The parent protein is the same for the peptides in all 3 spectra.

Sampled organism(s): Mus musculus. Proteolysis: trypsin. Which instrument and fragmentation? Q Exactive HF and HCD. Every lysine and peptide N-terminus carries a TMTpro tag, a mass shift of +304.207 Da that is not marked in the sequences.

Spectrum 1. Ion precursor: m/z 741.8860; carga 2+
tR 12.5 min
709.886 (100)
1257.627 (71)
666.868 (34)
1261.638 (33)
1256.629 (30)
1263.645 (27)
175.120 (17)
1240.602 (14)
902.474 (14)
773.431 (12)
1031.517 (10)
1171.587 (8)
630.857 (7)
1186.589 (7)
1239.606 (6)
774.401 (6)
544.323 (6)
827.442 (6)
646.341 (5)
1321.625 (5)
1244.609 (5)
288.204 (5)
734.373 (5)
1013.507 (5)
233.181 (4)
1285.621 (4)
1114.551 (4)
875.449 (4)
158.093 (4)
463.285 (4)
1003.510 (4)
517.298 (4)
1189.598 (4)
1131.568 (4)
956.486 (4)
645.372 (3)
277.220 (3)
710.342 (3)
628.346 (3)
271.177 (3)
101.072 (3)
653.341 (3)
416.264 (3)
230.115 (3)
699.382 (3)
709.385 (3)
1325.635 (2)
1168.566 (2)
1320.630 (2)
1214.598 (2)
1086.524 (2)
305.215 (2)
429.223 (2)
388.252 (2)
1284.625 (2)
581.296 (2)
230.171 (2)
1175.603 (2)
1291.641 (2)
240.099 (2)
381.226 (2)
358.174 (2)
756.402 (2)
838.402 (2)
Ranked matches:
  M[+15.9949]EEQTQQIR [secure, 99%]
Peak identities:
immonium Q 101.072
y1-NH3 158.093
y1 175.120
y2-NH3 271.177
y2 288.204
tag ion 305.215
y3 416.264
b2-CH4SO 517.298
y4 544.323
b2 581.296
y5-NH3 628.346
y5 645.372
b3-CH4SO 646.341
precursor-CH4SO++ 709.886
b3 710.342
y6-NH3 756.402
y6 773.431
b4-CH4SO 774.401
b4 838.402
b5-CH4SO 875.449
y7 902.474
b6-CH4SO 1003.510
y8-H2O 1013.507
y8 1031.517
b7-CH4SO 1131.568

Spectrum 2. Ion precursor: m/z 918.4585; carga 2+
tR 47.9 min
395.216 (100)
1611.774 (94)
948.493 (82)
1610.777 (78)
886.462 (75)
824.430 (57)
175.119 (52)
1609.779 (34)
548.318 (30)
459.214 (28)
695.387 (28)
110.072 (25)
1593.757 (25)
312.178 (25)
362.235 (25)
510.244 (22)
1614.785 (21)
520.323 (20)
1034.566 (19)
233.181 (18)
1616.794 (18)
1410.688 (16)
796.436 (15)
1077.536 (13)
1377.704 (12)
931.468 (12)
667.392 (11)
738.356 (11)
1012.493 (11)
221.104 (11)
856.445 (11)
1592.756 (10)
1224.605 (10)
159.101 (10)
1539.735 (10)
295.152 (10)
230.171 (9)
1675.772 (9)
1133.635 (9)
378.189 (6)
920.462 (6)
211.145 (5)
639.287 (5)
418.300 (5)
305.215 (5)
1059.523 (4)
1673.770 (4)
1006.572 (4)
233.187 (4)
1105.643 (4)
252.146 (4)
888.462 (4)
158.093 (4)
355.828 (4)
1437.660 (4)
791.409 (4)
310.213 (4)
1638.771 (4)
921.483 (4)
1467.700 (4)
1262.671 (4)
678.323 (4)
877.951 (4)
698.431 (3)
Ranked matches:
  GWFEPIVEDM[+15.9949]HR [secure, 99%]
Peak identities:
immonium H 110.072
y1-NH3 158.093
y1 175.119
y2-NH3 295.152
tag ion 305.215
internal-PIV 310.213
y2 312.178
b1 362.235
y3-CH4SO 395.216
y3 459.214
y4-CH4SO 510.244
a2 520.323
b2 548.318
y5-CH4SO 639.287
a3 667.392
b3 695.387
y6-CH4SO 738.356
a4 796.436
b4 824.430
precursor-CH4SO++ 886.462
b5 921.483
y8-CH4SO 948.493
a6 1006.572
y8 1012.493
b6 1034.566
y9-CH4SO 1077.536
a7 1105.643
b7 1133.635
y10-CH4SO 1224.605
b8 1262.671
b9 1377.704
y11-CH4SO 1410.688

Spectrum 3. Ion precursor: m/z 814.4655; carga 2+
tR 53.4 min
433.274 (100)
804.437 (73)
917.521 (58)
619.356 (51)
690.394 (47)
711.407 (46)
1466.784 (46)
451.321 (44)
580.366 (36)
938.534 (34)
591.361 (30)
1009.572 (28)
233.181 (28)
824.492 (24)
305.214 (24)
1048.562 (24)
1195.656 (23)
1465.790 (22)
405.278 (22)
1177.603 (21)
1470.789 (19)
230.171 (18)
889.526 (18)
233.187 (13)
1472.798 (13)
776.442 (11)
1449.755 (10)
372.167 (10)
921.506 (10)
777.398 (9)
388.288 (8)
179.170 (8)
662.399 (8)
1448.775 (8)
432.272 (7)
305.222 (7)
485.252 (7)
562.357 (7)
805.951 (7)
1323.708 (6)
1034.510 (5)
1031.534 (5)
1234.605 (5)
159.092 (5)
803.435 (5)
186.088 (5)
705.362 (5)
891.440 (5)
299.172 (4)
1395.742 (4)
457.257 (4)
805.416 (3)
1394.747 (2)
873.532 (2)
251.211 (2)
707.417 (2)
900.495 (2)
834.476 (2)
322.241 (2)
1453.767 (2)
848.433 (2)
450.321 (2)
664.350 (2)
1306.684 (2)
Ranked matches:
  QWANLMEK [secure, 99%]
Peak identities:
immonium W 159.092
internal-AN 186.088
internal-ANL 299.172
tag ion 305.214
internal-WAN 372.167
a1 405.278
b1 433.274
y1 451.321
internal-WANL 485.252
y2-H2O 562.357
y2 580.366
a2 591.361
b2 619.356
a3 662.399
b3 690.394
y3 711.407
a4 776.442
b4 804.437
precursor-NH3++ 805.951
y4 824.492
a5 889.526
b5-NH3 900.495
b5 917.521
y5-NH3 921.506
y5 938.534
y6 1009.572
b6-NH3 1031.534
b6 1048.562
b7 1177.603
y7 1195.656

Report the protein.
Apolipoprotein E (Apoe, P08226).

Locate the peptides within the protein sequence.
MEEQTQQIR (253-261), GWFEPIVEDMHR (273-284), QWANLMEK (285-292).

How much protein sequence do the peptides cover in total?
Sequence coverage: 29/311 residues, 9%.